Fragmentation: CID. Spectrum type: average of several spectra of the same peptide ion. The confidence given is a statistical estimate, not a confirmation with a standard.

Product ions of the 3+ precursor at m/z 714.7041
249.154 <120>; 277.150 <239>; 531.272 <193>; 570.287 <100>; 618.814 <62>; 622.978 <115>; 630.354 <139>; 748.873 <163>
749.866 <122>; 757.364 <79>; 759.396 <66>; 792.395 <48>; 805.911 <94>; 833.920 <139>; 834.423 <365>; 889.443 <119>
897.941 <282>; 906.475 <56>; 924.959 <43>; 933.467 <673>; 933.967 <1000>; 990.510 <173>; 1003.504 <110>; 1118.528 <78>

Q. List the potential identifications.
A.
1. YLAQGILQHDPFEVLDQR: secure, 99%

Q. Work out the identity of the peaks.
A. 249.154 = a2, 277.150 = b2, 531.272 = y4, 570.287 = b10++, 618.814 = b11++, 630.354 = y5, 748.873 = y12++, 759.396 = y6, 833.920 = y14++, 889.443 = y7-NH3, 897.941 = y15++, 906.475 = y7, 924.959 = y16-NH3++, 933.467 = y16++, 933.967 = y16++ M+1, 1003.504 = y8, 1118.528 = y9